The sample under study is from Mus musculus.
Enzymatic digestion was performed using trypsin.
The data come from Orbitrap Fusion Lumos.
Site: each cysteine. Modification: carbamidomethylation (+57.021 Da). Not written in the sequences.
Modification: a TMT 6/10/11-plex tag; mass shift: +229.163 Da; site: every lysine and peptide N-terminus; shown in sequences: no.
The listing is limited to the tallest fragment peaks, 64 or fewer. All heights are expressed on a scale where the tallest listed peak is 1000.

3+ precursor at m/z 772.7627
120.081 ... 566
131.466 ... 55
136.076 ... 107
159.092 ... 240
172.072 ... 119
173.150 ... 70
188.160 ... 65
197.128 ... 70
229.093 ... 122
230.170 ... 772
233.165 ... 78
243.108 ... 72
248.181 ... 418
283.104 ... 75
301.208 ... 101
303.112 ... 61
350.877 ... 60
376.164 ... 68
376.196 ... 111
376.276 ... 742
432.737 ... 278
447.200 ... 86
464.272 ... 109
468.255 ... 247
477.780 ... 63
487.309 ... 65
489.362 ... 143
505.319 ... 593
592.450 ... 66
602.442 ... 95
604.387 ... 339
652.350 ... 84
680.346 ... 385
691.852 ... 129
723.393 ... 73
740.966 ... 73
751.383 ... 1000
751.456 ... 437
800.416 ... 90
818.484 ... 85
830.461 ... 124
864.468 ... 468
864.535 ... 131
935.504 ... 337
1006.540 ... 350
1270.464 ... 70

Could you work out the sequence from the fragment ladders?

The precursor appears at m/z 772.7627 with charge 3+; its neutral mass is 2315.266 Da.

The y ladder begins at 19.018 (water plus a proton) and is read from the C-terminus:
y1 376.276: +357.258 = K(+229.16)
y2 505.319: +129.043 = E
y3 604.387: +99.068 = V
y4 751.456: +147.069 = F
y5 864.535: +113.079 = L/I
From the final y ion to the full peptide (MH+): 1451.74 = a gap that this step does not resolve

Beginning at a proton (1.007), read the b ions from the N-terminus:
b1 301.208: +300.201 = A with the terminal +229.16
b2 464.272: +163.064 = Y
b4 680.346: +216.074 = a gap that may be D + T, or E + S (this step gives no order)
b5 751.383: +71.037 = A
b6 864.468: +113.085 = L/I
b7 935.504: +71.036 = A
b8 1006.540: +71.036 = A

Given the precursor mass, the b ion at 1006.540 and the y ion at 864.535 break bonds that are 446.21 apart: a gap that this step does not resolve

The steps fix AY[216.074]ALAA[446.21]LFVEK, where a mass stands for residues that they leave open. Each L may be isoleucine.

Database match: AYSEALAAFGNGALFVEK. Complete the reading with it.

216.074 = SE (calculated 216.075)
446.21 = FGNGA (calculated 446.191)
The whole peptide comes to 2315.257 Da, against 2315.266 measured.

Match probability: 0.99
Peak labels: 120.081 imm(F); 136.076 imm(Y); 172.072 internal GN; 229.093 internal GNG; 230.170 tag ion; 243.108 internal NGA; 301.208 b1; 376.164 internal FGNG; 376.276 y1; 464.272 b2; 487.309 y2-H2O; 505.319 y2; 604.387 y3; 652.350 a4; 680.346 b4; 723.393 a5; 751.383 b5; 751.456 y4; 864.468 b6; 864.535 y5; 935.504 b7; 1006.540 b8